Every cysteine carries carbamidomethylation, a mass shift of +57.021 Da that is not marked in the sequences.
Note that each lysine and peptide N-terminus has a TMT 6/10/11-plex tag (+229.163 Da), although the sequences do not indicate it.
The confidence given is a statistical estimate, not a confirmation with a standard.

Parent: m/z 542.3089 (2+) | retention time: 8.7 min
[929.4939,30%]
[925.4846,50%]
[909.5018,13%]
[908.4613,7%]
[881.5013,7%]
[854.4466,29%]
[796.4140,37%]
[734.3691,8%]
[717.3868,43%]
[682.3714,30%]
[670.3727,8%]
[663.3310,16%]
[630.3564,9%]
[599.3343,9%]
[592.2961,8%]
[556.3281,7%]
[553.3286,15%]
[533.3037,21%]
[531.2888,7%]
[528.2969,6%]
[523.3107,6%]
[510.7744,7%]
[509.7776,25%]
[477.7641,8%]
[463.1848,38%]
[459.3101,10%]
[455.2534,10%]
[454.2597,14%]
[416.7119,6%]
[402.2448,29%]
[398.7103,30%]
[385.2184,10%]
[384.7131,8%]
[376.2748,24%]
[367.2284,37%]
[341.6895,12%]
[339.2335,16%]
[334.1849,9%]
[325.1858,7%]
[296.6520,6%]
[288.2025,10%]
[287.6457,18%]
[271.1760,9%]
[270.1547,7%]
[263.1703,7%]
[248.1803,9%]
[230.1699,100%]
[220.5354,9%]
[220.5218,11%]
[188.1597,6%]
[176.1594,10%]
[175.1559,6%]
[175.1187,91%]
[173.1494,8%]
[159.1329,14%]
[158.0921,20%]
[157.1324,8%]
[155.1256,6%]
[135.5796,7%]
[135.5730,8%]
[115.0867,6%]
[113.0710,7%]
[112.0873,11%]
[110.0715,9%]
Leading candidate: HSVENLR
Conf.: high
Could also be: nothing close
Mods: only the fixed ones
Chemical formula: C43[13C]4H79N14[15N]O14
Calculated mass: 1082.6035 Da
Precursor error: -0.3 ppm
Cleavages seen: 6 of 6
From protein: Formyltetrahydrofolate deformylase (purU, A0A6P1ZM78)
Neutral mass: 1082.603 Da
Residues whose order the peaks leave open: none
Ions assigned: {"110.0715": "H immonium", "112.0873": "R-NH3 immonium", "158.0921": "y1-NH3", "175.1187": "y1", "230.1699": "cleaved tag", "271.1760": "y2-NH3", "288.2025": "y2", "339.2335": "a1", "341.6895": "b4^2", "367.2284": "b1", "385.2184": "y3-NH3", "398.7103": "b5^2", "402.2448": "y3", "454.2597": "b2", "455.2534": "b6^2", "531.2888": "y4", "533.3037": "prec-H2O^2", "553.3286": "b3", "630.3564": "y5", "682.3714": "b4", "717.3868": "y6", "796.4140": "b5", "881.5013": "a6", "909.5018": "b6"}

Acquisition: The material is from Oceanidesulfovibrio marinus. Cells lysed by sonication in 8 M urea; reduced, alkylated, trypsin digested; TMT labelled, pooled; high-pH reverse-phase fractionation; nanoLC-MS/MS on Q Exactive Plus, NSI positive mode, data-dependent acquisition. Recorded for this sample: run type: fraction series; strain: CS1; material: cells. The protein sample was treated with trypsin for digestion. Setup: Q Exactive Plus, HCD.